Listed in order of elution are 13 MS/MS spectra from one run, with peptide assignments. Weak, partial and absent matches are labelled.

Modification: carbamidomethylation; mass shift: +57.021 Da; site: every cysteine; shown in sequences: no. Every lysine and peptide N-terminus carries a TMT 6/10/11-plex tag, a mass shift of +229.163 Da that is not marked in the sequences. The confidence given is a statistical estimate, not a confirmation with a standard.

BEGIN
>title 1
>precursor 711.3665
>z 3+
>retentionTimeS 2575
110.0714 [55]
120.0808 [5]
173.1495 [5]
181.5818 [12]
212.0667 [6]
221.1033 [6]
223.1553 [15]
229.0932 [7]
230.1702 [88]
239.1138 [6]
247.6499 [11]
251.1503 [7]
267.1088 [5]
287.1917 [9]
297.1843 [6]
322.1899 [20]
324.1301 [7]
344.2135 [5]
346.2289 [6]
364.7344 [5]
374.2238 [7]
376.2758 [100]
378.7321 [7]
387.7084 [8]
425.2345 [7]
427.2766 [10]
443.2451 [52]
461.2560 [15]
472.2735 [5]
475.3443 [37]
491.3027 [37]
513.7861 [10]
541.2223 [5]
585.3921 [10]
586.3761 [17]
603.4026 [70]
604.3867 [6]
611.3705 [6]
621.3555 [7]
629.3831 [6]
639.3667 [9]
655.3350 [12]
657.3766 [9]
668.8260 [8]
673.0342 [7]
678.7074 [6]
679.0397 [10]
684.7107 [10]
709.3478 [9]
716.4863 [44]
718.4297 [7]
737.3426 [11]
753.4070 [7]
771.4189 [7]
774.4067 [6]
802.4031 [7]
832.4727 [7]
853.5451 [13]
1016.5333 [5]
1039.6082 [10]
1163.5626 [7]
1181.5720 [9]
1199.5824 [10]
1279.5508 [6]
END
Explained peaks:
110.0714: imm H
223.1553: internal HI-CO
229.0932: internal NN
230.1702: cleaved tag
239.1138: internal EH-CO
251.1503: internal HI
267.1088: internal EH
287.1917: b1
324.1301: internal GEH
346.2289: a2
374.2238: b2
376.2758: y1
427.2766: y5^2
443.2451: b3-H3PO4
475.3443: y2
541.2223: b3
585.3921: y3-H2O
586.3761: y3-NH3
603.4026: y3
639.3667: b5-H3PO4
678.7074: precursor-H3PO4^3
679.0397: precursor-H3PO4^3 13C
709.3478: a5
716.4863: y4
737.3426: b5
753.4070: b6-H3PO4
853.5451: y5
1039.6082: y7
1181.5720: b10-H3PO4
1279.5508: b10
Putative IDs: {"GSS(+79.97)PVNNQGEHIQVK": "98%"}

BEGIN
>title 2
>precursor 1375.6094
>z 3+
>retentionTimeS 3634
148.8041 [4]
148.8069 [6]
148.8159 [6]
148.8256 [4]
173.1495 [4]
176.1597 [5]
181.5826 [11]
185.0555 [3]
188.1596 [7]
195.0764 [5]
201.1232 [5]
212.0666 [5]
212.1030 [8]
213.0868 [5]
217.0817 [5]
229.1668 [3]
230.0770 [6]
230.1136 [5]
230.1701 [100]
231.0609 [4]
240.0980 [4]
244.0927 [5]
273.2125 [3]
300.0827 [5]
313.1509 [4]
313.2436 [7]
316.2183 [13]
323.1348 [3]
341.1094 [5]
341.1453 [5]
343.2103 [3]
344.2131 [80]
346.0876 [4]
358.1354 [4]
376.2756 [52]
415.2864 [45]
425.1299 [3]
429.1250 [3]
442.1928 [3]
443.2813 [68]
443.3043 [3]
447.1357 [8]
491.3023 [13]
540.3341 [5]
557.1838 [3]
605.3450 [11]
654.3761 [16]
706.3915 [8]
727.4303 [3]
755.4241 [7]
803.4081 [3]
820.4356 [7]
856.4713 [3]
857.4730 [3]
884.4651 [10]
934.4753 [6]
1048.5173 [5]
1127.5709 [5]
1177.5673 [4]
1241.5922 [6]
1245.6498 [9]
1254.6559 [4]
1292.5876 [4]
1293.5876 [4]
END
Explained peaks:
212.1030: internal PN
217.0817: internal TD
230.0770: internal ND
230.1136: internal TQ
230.1701: cleaved tag
231.0609: internal DD
244.0927: internal DQ
313.1509: internal PNT
316.2183: a1
344.2131: b1
346.0876: internal DDD
358.1354: internal QND
376.2756: y1
415.2864: a2
442.1928: internal PNTE
443.2813: b2
447.1357: internal TDDD
491.3023: y2
540.3341: b3
605.3450: y3
654.3761: b4
706.3915: y4
727.4303: a5
755.4241: b5
803.4081: y5-NH3
820.4356: y5
856.4713: a6
857.4730: a6 13C
884.4651: b6
934.4753: y6
1048.5173: y7
1177.5673: y8
1241.5922: b9
1292.5876: y9
1293.5876: y9 13C
Putative IDs: {"NVPNTEQNDQETQTDDDINDSDIDENNNTNDK with an M+2 precursor": "90%", "NVPNTEQNDQETQTDDDIN(+0.98)DSDIDENNNTNDK with an M+1 precursor": "5%"}
The extra dalton could be deamidation or an isotope peak.

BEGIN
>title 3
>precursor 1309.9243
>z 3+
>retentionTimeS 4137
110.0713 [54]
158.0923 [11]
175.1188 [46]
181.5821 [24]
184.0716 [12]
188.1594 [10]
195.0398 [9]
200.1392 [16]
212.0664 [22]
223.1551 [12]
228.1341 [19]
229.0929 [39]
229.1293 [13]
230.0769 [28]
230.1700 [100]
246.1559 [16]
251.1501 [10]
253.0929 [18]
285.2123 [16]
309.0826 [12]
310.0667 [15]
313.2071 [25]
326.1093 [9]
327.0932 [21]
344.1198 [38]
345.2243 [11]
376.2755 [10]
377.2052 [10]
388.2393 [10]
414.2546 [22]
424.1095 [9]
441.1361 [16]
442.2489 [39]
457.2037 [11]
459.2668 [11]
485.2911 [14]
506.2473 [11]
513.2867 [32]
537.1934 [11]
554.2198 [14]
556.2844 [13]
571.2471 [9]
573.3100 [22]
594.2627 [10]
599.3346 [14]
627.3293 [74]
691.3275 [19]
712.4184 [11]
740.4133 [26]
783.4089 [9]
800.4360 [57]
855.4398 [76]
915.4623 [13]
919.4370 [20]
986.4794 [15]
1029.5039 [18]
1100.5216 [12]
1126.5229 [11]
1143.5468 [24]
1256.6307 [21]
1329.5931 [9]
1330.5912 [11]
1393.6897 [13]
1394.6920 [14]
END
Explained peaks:
110.0713: imm H
158.0923: y1-NH3
175.1188: y1
229.1293: y2-NH3
230.1700: cleaved tag
246.1559: y2
344.1198: internal NND
345.2243: y3
377.2052: b1
442.2489: b2-CH4SO
457.2037: internal NDNI
459.2668: y4
506.2473: b2
513.2867: b3-CH4SO
556.2844: y5-NH3
573.3100: y5
627.3293: b4-CH4SO
691.3275: b4
740.4133: b5-CH4SO
783.4089: y7-NH3
800.4360: y7
855.4398: b6-CH4SO
915.4623: y8
919.4370: b6
986.4794: b7-CH4SO
1029.5039: y9
1100.5216: b8-CH4SO
1126.5229: y10-NH3
1143.5468: y10
1256.6307: y11
1329.5931: b10-CH4SO
1330.5912: b10-CH4SO 13C
1393.6897: y12
1394.6920: y12 13C
Putative IDs: {"M(+15.99)EANLDMNNDNINNDNINNDHLNNDNINNVAR with an M+1 precursor": "75%"}

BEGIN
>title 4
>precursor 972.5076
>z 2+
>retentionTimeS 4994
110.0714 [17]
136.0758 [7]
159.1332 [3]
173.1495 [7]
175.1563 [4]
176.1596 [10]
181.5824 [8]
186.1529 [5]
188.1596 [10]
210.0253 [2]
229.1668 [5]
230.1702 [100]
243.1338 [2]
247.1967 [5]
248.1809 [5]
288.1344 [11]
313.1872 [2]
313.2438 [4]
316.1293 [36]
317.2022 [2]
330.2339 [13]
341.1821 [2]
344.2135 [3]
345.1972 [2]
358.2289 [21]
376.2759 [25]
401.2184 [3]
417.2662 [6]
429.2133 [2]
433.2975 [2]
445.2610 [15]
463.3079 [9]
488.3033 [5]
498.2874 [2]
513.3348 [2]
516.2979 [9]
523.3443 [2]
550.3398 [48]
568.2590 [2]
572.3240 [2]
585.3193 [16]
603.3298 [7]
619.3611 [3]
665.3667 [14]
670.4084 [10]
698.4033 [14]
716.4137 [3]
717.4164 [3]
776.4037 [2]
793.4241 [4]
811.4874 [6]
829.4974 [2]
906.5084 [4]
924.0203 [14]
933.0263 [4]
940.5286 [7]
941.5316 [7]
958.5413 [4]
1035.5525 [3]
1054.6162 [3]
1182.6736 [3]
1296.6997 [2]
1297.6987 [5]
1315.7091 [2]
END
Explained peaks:
230.1702: cleaved tag
330.2339: a1
358.2289: b1
376.2759: y1
417.2662: a2
445.2610: b2
463.3079: y2
488.3033: a3
498.2874: b3-H2O
516.2979: b3
585.3193: b4-H2O
603.3298: b4
698.4033: b5-H2O
716.4137: b5
811.4874: b6-H2O
829.4974: b6
940.5286: b7-H2O
941.5316: b7-H2O 13C
958.5413: b7
1296.6997: b10-H2O
Putative IDs: {"QSASIIELQN(+0.98)S(+79.97)SK": "65%", "QSASIIELQ(+0.98)NS(+79.97)SK": "20%"}

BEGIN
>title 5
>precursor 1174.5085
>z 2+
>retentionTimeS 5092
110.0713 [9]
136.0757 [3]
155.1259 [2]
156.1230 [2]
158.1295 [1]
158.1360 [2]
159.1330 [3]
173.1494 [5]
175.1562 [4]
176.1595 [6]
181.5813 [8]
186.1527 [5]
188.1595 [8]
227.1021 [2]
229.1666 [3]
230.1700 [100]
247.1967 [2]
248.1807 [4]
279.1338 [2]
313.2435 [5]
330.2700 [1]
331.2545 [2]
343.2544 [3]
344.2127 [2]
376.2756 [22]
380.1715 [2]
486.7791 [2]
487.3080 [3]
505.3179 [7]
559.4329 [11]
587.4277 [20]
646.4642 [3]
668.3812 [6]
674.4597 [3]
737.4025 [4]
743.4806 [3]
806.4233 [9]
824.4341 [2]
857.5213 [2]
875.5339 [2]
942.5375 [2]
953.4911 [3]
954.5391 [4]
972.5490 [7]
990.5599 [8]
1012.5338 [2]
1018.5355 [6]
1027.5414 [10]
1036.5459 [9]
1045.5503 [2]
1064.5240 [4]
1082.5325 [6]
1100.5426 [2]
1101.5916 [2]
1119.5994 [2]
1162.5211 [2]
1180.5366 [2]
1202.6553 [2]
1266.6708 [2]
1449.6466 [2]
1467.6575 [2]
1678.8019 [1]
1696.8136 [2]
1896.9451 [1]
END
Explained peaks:
136.0757: imm Y
230.1700: cleaved tag
376.2756: y1
487.3080: y2-H2O
505.3179: y2
559.4329: a1
587.4277: b1
646.4642: a2
668.3812: y3
674.4597: b2
737.4025: y4-H3PO4
743.4806: b3-H3PO4
824.4341: b3-NH3
857.5213: b4-H3PO4
972.5490: b5-H3PO4
1101.5916: b6-H3PO4
Putative IDs: {"KSS(+79.97)NDEFS(+79.97)S(+79.97)YEK": "90%", "KSSNDEFS(+79.97)S(+79.97)Y(+79.97)EK": "5%"}
Localization is not certain.

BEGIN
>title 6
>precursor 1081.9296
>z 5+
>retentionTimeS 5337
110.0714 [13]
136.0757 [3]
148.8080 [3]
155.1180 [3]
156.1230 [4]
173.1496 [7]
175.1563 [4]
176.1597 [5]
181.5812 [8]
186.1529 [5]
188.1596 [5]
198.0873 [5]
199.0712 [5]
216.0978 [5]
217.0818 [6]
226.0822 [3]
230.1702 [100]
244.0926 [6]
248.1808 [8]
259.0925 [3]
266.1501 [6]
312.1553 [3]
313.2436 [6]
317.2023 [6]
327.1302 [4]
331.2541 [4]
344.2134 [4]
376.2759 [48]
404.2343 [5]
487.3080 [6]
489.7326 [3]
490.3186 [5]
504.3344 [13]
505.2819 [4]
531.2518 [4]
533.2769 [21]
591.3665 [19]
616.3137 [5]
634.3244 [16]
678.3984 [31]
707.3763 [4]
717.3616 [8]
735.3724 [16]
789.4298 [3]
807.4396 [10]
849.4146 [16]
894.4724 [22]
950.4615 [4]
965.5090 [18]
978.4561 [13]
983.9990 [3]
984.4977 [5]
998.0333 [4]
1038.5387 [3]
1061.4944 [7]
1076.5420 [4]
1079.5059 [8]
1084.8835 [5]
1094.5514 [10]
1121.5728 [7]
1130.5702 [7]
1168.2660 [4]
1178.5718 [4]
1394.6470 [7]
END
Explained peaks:
110.0714: imm H
198.0873: internal TN-H2O
199.0712: internal SE-H2O
216.0978: internal TN
217.0818: internal SE
226.0822: internal NE-H2O
230.1702: cleaved tag
244.0926: internal NE
259.0925: internal EE
317.2023: b1
376.2759: y1
404.2343: b2
487.3080: y2-NH3
504.3344: y2
505.2819: a3
533.2769: b3
591.3665: y3
616.3137: b4-H2O
634.3244: b4
678.3984: y4
707.3763: a5
717.3616: b5-H2O
735.3724: b5
789.4298: y5-H2O
807.4396: y5
849.4146: b6
894.4724: y6
950.4615: a7
965.5090: y7
978.4561: b7
1061.4944: b8-H2O
1076.5420: y8-H2O
1079.5059: b8
1094.5514: y8
1178.5718: b9
1394.6470: b11
Putative IDs: {"SSETTNETVTDIEENKNEVKGEEHLQGS(+79.97)EQSIEASESSQK with an M+1 precursor": "40%", "SSETTNETVTDIEENKNEVKGEEHLQGSEQS(+79.97)IEASESSQK with an M+1 precursor": "35%"}
Localization is not certain.

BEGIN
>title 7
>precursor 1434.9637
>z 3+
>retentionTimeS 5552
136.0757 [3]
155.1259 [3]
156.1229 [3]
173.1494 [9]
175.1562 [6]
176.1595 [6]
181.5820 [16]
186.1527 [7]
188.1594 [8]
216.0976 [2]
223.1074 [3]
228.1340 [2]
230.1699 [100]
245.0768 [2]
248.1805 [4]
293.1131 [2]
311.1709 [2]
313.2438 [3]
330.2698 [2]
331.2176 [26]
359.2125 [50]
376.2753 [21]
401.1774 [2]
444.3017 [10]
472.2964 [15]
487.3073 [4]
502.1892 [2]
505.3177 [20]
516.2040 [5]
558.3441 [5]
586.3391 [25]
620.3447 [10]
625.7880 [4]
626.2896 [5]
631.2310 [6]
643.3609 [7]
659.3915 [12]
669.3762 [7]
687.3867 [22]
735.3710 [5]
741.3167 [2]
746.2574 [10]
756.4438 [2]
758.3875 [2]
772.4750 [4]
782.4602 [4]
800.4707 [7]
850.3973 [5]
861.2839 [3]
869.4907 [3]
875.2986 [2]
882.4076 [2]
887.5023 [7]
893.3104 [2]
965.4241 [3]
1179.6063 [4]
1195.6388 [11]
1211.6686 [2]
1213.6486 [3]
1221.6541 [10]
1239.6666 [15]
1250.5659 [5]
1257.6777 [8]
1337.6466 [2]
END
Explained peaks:
136.0757: imm Y
216.0976: internal NT
228.1340: internal IN
230.1699: cleaved tag
245.0768: internal ED
293.1131: internal YE
331.2176: a1
359.2125: b1
376.2753: y1
401.1774: internal DER
444.3017: a2
472.2964: b2
487.3073: y2-H2O
502.1892: internal RDDD
505.3177: y2
516.2040: internal DDER
558.3441: a3
586.3391: b3
620.3447: y3
625.7880: y8^2
626.2896: y8^2 13C
659.3915: a4
669.3762: b4-H2O
687.3867: b4
735.3710: y4
772.4750: a5
782.4602: b5-H2O
800.4707: b5
850.3973: y5
869.4907: b6-H2O
887.5023: b6
965.4241: y6
1179.6063: b8
1250.5659: y8
Putative IDs: {"EINTISYELEDTKS(+79.97)DDEEGDDDERDDDDEK with an M+1 precursor": "50%", "EINTISYELEDT(+79.97)KSDDEEGDDDERDDDDEK with an M+1 precursor": "35%", "EINTISY(+79.97)ELEDTKSDDEEGDDDERDDDDEK with an M+1 precursor": "5%"}
Localization is not certain.

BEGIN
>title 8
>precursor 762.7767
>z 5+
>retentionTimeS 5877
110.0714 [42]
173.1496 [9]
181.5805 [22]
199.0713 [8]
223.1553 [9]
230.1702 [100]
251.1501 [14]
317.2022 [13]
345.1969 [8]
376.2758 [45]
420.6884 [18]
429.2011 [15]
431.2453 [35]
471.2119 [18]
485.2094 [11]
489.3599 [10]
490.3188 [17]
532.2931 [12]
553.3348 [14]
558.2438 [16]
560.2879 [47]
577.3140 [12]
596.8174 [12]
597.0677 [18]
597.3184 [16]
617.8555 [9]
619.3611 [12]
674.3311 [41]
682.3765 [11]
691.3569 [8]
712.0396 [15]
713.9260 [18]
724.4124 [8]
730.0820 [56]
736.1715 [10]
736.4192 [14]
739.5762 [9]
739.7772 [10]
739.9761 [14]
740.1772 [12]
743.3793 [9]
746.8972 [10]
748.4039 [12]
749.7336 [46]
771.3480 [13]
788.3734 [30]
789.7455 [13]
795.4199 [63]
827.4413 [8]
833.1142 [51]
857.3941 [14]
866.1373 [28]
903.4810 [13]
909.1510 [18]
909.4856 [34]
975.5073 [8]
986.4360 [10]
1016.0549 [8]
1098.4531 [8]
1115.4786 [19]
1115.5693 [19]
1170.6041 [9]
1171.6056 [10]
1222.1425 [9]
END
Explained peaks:
110.0714: imm H
223.1553: internal IH-CO
230.1702: cleaved tag
251.1501: internal IH
317.2022: b1
376.2758: y1
431.2453: b2
490.3188: y2
532.2931: a3
553.3348: y5^2
560.2879: b3
617.8555: y6^2
619.3611: y3
674.3311: b4
682.3765: y7^2
712.0396: y13^3
746.8972: y8^2
748.4039: y4
749.7336: y14^3
771.3480: b5-NH3
788.3734: b5
795.4199: y15^3
833.1142: y16^3
857.3941: b6-H3PO4
866.1373: y17^3
909.1510: y18^3
909.4856: y18^3 13C
986.4360: b7-H3PO4
1115.4786: b8-H3PO4
Putative IDs: {"SNENNS(+79.97)EEVIHLLRENEEEEKEENK with an M+1 precursor": "98%"}

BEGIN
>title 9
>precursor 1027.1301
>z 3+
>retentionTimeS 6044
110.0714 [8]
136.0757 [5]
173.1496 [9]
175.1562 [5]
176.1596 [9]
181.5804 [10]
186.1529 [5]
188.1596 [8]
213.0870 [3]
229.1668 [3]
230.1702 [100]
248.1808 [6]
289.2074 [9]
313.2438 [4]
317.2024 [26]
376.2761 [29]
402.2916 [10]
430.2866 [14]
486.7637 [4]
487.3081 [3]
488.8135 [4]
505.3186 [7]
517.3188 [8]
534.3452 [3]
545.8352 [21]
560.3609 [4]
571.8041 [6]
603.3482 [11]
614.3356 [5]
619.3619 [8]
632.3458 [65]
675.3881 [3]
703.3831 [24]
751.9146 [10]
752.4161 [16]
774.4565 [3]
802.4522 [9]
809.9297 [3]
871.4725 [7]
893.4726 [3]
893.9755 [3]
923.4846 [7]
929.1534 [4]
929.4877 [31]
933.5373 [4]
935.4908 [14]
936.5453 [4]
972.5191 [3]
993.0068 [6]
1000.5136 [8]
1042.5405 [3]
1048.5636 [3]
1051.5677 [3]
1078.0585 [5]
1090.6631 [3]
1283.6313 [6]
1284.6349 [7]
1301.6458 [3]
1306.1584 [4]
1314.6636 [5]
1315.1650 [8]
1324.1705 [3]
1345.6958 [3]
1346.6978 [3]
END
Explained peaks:
230.1702: cleaved tag
289.2074: a1
317.2024: b1
376.2761: y1
402.2916: a2
430.2866: b2
487.3081: y2-H2O
488.8135: y4^2
505.3186: y2
517.3188: b3
545.8352: y5^2
603.3482: y6^2
614.3356: b4-H2O
619.3619: y3
632.3458: b4
675.3881: a5
703.3831: b5
751.9146: y9-H3PO4^2
752.4161: y9-H3PO4^2 13C
774.4565: a6
802.4522: b6
871.4725: b7-H3PO4
1000.5136: b8-H3PO4
1090.6631: y5
Putative IDs: {"SISDAVS(+79.97)EVS(+79.97)DLS(+79.97)DDNKNEK": "98%"}

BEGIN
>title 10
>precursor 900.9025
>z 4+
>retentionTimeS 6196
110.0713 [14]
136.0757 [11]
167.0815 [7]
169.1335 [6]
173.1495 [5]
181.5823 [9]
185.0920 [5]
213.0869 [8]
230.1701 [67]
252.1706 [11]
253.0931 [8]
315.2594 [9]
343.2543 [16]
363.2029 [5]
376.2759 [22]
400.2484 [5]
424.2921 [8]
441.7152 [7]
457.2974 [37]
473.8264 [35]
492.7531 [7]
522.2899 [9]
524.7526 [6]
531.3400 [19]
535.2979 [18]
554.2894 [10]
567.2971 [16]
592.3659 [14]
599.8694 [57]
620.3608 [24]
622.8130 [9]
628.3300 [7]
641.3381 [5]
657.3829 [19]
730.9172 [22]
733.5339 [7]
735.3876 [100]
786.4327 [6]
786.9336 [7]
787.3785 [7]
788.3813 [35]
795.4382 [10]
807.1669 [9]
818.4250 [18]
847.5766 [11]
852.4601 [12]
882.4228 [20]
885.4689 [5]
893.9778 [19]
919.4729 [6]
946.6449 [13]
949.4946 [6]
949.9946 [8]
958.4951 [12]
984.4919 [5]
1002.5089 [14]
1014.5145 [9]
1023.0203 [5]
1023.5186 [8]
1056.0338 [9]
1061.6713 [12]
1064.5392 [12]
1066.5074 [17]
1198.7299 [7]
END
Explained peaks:
110.0713: imm H
136.0757: imm Y
230.1701: cleaved tag
253.0931: internal DH
315.2594: a1
343.2543: b1
376.2759: y1
400.2484: y6^3
424.2921: y3^2
457.2974: b2
473.8264: y4^2
531.3400: y5^2
592.3659: a3
599.8694: y6^2
620.3608: b3
657.3829: y7^2
730.9172: y8^2
733.5339: y2
735.3876: b4
786.4327: y9-H2O^2
786.9336: y9-H2O^2 13C
795.4382: y9^2
818.4250: b5-CH4SO
847.5766: y3
852.4601: y10^2
882.4228: b5
893.9778: y11-H3PO4^2
919.4729: b6-CH4SO
946.6449: y4
958.4951: y12-H3PO4^2
1023.0203: y13-H3PO4^2
1023.5186: y13-H3PO4^2 13C
1061.6713: y5
1066.5074: b7-H3PO4
1198.7299: y6
Putative IDs: {"LNYDM(+15.99)TT(+79.97)IT(+79.97)EET(+79.97)NEFDHDVNKK": "60%", "LNYDM(+15.99)T(+79.97)TIT(+79.97)EET(+79.97)NEFDHDVNKK": "35%"}
Localization is not certain.

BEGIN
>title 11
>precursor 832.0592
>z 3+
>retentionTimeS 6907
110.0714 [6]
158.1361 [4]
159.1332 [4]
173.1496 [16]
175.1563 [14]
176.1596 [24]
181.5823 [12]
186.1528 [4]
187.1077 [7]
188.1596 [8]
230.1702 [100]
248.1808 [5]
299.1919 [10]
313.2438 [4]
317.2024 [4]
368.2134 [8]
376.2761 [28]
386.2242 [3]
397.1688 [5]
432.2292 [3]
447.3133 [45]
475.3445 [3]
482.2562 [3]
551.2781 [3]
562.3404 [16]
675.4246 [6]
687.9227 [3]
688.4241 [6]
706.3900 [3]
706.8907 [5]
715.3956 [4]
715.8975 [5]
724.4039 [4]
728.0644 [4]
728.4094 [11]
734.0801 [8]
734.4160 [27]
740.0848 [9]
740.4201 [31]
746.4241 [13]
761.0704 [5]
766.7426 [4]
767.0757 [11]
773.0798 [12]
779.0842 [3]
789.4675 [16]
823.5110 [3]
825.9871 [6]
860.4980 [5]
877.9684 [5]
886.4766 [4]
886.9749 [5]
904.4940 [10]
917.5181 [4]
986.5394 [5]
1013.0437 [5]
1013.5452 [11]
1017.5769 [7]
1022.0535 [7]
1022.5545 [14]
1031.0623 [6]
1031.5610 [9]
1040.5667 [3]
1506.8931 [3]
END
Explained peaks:
230.1702: cleaved tag
376.2761: y1
397.1688: b1
447.3133: y2
562.3404: y3
675.4246: y4
687.9227: y8^2
789.4675: y5
886.4766: y6-H2O
904.4940: y6
1017.5769: y7
Putative IDs: {"S(+79.97)S(+79.97)NS(+79.97)FQKLDNIDAK": "60%"}

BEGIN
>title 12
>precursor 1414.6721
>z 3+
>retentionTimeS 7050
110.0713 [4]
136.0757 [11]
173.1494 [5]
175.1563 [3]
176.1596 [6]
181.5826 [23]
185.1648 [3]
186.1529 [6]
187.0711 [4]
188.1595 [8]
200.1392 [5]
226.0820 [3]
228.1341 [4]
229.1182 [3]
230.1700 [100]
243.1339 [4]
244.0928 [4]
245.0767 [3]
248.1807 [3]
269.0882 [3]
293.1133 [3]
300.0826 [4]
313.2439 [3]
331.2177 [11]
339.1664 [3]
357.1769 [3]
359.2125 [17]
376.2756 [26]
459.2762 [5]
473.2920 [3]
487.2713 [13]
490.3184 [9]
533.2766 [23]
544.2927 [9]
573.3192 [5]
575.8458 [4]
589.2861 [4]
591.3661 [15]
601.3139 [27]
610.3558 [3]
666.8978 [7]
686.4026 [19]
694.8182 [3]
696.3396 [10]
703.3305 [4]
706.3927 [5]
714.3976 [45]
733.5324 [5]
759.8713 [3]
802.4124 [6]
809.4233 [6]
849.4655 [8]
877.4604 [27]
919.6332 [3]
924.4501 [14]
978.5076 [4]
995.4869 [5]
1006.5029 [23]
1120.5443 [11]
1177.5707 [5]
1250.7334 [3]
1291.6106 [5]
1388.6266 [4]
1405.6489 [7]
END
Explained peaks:
136.0757: imm Y
230.1700: cleaved tag
331.2177: b1
376.2756: y1
533.2766: b3
696.3396: b4
733.5324: y2
809.4233: b5
919.6332: y4
924.4501: b6
995.4869: b7
1250.7334: y7
Putative IDs: {"TSDYIDAQDS(+79.97)DALVEDEVTEEENISDESVKK with an M+1 precursor": "60%", "TSDYIDAQDSDALVEDEVT(+79.97)EEENISDESVKK with an M+1 precursor": "25%"}
Localization is not certain.

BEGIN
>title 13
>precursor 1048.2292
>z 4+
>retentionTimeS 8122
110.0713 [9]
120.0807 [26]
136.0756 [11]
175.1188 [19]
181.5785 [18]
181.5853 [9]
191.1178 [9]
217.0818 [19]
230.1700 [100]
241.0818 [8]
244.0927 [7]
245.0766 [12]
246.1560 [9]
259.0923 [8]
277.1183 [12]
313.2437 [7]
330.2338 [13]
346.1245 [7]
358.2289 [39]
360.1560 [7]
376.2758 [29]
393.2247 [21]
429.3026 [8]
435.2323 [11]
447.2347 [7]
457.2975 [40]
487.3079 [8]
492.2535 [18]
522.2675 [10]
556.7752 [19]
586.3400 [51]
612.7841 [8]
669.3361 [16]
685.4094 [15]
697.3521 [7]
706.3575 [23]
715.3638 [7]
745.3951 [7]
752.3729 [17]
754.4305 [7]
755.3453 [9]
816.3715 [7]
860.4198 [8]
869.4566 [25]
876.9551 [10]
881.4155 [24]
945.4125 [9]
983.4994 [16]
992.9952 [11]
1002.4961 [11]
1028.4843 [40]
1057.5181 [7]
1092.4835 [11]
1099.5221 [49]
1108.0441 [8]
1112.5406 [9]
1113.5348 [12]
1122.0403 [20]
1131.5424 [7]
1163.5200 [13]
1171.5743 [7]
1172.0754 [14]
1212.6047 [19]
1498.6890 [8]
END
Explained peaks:
120.0807: imm F
175.1188: y1
217.0818: internal TD
230.1700: cleaved tag
241.0818: internal EE-H2O
244.0927: internal NE
245.0766: internal DE
246.1560: y2
259.0923: internal EE
277.1183: internal FE
330.2338: a1
346.1245: internal TDE
358.2289: b1
393.2247: y3
429.3026: a2
457.2975: b2
487.3079: internal KE
522.2675: y4
586.3400: b3
669.3361: y5
685.4094: b4
745.3951: internal KEEE
752.3729: y6-CH4SO
754.4305: b5-H3PO4
816.3715: y6
869.4566: b6-H3PO4
881.4155: y7-CH4SO
945.4125: y7
983.4994: b7-H3PO4
992.9952: b14-H3PO4^2
1028.4843: y8-CH4SO
1057.5181: b15-H3PO4^2
1092.4835: y8
1099.5221: y9-CH4SO
1112.5406: b8-H3PO4
1113.5348: b8-H3PO4 13C
1122.0403: b16-H3PO4^2
1163.5200: y9
1171.5743: b17-H3PO4^2
1172.0754: b17-H3PO4^2 13C
1212.6047: y10-CH4SO
1498.6890: b12-H3PO4
Putative IDs: {"QVEVS(+79.97)DNEEAADKEEEVTDEQLAFEM(+15.99)FEFAR with an M+1 precursor": "99%"}

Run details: Sample species: Plasmodium falciparum 3D7. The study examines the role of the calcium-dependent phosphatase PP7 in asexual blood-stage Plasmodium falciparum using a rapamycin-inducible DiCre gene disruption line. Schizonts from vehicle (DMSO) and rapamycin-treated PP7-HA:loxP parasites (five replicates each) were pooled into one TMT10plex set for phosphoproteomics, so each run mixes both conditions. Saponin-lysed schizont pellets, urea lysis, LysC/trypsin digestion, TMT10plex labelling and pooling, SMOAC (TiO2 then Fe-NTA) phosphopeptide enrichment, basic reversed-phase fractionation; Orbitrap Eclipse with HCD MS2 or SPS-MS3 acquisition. The peptides result from digestion with trypsin. Recorded with HCD fragmentation (instrument: Orbitrap Eclipse).